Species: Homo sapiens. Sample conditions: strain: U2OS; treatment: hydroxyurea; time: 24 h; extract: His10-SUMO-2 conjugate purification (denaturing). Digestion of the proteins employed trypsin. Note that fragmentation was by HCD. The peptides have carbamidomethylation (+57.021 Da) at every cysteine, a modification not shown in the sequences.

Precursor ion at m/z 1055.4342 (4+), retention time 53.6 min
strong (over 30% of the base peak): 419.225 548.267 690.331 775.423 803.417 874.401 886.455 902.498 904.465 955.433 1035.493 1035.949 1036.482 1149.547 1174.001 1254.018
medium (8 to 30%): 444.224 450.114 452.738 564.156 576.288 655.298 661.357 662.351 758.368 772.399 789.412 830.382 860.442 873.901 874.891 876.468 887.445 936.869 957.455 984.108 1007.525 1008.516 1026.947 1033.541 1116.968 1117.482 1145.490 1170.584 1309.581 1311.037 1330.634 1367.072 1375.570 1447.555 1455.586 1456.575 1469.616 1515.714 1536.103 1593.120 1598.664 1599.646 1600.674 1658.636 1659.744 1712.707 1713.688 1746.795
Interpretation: FRSANNLTMNCCENCGGYCYSGSGQCHMLQIEGQSK
P(correct): 99%
Modified residues: only the fixed ones | Monoisotopic mass: 4217.6999 Da | Precursor error: +1.9 ppm | Explained intensity: 77% | Bonds covered: 25 of 35
Fragment annotation: 419.23 [y4] | 444.22 [b8-NH3++] | 450.11 [int CCE] | 452.74 [b8++] | 548.27 [y5] | 564.16 [int NCCE] | 576.29 [b5] | 655.30 [b11++] | 661.36 [y6] | 690.33 [b6] | 758.37 [y13++] | 775.42 [a7] | 789.41 [y7] | 803.42 [b7] | 830.38 [y15++] | 873.90 [y16++] | 874.40 [y16++ iso1] | 876.47 [a8] | 886.46 [b8-H2O] | 887.45 [b8-NH3] | 902.50 [y8] | 904.47 [b8] | 936.87 [b15++] | 955.43 [y17++] | 1026.95 [y18-NH3++] | 1033.54 [y9] | 1035.49 [b9] | 1116.97 [y19++] | 1145.49 [y20++] | 1149.55 [b10] | 1170.58 [y10] | 1174.00 [y21++] | 1254.02 [y22++] | 1309.58 [b11] | 1311.04 [y23++] | 1330.63 [y11] | 1375.57 [y24++] | 1455.59 [y25++] | 1469.62 [b12] | 1515.71 [y13] | 1598.66 [b13] | 1659.74 [y15] | 1712.71 [b14] | 1746.80 [y16]